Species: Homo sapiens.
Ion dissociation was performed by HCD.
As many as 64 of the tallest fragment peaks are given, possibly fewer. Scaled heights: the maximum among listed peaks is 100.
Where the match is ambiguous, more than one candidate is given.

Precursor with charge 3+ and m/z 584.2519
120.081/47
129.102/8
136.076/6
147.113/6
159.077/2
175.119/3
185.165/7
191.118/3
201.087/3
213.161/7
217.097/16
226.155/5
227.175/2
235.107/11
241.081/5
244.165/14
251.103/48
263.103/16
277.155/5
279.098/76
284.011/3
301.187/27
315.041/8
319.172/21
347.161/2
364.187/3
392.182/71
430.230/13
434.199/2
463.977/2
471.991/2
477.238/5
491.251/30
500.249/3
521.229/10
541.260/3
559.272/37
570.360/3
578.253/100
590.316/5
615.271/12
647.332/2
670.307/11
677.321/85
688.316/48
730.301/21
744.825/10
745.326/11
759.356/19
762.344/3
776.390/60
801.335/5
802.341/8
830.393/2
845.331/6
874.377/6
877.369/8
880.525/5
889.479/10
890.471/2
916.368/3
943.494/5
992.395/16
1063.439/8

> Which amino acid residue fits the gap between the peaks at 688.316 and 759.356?
The interval measures 71.040 and matches alanine (A), residue mass 71.037.

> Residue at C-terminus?
The residue is lysine (K).

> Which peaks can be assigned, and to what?
147.113 (y1 +K), 244.165 (y2 +P), 301.187 (y3 +G), 430.230 (y4 +E), 559.272 (y5 +E), 688.316 (y6 +E), 759.356 (y7 +A), 874.377 (y8 +D), 744.825 (y13++), 802.341 (y14++ +D), 263.103 (b2 +FD), 762.344 (b6), 877.369 (b7 +D), 992.395 (b8 +D), 1063.439 (b9 +A), 129.102 (y1-H2O), 226.155 (y2-H2O), 541.260 (y5-H2O), 670.307 (y6-H2O), 235.107 (a2), 578.253 (precursor-H2O+++), 201.087 (internal-AE), 500.249 (internal-DLRD), 120.081 (F immonium), 745.326 (y13++ iso1)

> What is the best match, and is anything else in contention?
FDLRDDDDAEEEGPK
Assignment confidence: confident